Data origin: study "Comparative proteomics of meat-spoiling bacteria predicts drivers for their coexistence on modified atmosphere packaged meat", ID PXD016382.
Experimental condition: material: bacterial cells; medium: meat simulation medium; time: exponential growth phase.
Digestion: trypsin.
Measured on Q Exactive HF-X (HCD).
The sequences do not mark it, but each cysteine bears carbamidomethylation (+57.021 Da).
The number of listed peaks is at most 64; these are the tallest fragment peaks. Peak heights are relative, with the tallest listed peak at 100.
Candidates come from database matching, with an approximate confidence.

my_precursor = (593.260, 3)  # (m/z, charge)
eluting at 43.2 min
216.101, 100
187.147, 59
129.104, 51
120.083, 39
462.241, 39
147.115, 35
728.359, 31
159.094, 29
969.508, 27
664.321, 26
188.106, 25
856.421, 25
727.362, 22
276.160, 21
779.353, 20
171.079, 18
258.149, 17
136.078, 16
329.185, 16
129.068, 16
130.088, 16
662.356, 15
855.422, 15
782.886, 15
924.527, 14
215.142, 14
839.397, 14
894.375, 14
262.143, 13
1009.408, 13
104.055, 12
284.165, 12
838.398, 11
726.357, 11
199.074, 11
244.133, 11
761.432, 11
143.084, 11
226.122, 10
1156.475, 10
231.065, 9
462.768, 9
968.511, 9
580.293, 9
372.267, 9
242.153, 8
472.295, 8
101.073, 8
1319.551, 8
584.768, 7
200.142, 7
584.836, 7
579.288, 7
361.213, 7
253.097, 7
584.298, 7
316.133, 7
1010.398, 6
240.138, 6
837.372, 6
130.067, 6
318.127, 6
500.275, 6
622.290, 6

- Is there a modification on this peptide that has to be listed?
  No, none to report.

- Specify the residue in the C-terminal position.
  The residue is lysine (K).

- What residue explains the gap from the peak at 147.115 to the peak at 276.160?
  Peak-to-peak difference 129.045; matches glutamate (E), residue mass 129.043.

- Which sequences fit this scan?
  NTDKYFDDDAMWEK
Estimated confidence: 99%
Next best: -

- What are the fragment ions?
  147.115,y1
276.160,y2
462.241,y3
664.321,y5
779.353,y6
894.375,y7
1009.408,y8
1156.475,y9
1319.551,y10
216.101,b2
622.290,b5
129.104,y1-H2O
130.088,y1-NH3
258.149,y2-H2O
199.074,b2-NH3
188.106,a2
231.065,DD internal
244.133,DK internal
316.133,WE internal
104.055,imm M
120.083,imm F
136.078,imm Y
159.094,imm W
Probably mixed in: TNIQFSMVDK [z=2] - y2 262.143, b3 329.185, y3 361.213, y5 579.288, y6 726.357